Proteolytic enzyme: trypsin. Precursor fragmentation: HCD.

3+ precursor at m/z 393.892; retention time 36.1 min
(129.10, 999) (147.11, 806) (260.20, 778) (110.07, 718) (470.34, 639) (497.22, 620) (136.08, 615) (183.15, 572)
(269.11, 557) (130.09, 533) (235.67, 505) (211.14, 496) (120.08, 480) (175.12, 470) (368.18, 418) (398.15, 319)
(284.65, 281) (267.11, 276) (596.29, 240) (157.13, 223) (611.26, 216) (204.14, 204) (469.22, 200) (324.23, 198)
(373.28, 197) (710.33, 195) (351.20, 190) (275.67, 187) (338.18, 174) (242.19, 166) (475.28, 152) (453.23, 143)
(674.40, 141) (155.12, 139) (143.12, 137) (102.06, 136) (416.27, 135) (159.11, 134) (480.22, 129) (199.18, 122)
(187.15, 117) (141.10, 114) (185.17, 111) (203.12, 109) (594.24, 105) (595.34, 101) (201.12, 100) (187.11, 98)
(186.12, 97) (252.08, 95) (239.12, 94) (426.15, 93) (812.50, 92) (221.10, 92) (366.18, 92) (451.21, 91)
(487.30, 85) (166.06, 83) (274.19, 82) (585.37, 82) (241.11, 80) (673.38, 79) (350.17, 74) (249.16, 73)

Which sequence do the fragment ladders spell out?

The precursor, m/z 393.892 with charge state 3+, has neutral mass 1178.654 Da.

y series read C-terminus first; origin at water plus a proton (19.018):
y1 147.11: +128.09 = K
y2 260.20: +113.09 = L/I
y3 373.28: +113.08 = L/I
y4 470.34: +97.06 = P
y? 812.50: +342.16 = an unread stretch
Gap from the last y ion to MH+: 367.16 = an unread stretch

The b-ion series, read from the N-terminus, with a start of 1.007 (one proton):
b? 368.18: +367.17 = an unread stretch
b? 497.22: +129.04 = E
b? 596.29: +99.07 = V
b? 710.33: +114.04 = N

Partial sequence: (367.17 Da)EVNPLLK. Read L as L or I.

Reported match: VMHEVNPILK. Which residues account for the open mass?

367.17 Da is VMH, whose residues add up to 367.168.
Peptide mass: 1178.648 Da (calculated).

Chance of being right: 0.99
Peaks accounted for: y1-H2O at 129.10, y1 at 147.11, y2 at 260.20, immonium H at 110.07, y4 at 470.34, b4 at 497.22, y1-NH3 at 130.09, y4^2 at 235.67, b3 at 368.18, internal MHE at 398.15, b5 at 596.29, a4 at 469.22, internal PIL at 324.23, y3 at 373.28, b6 at 710.33, y2-H2O at 242.19, y8^2 at 475.28, immonium E at 102.06, internal HEVN at 480.22, y3^2 at 187.15, a2 at 203.12, y7 at 812.50, internal HEV at 366.18, b3-H2O at 350.17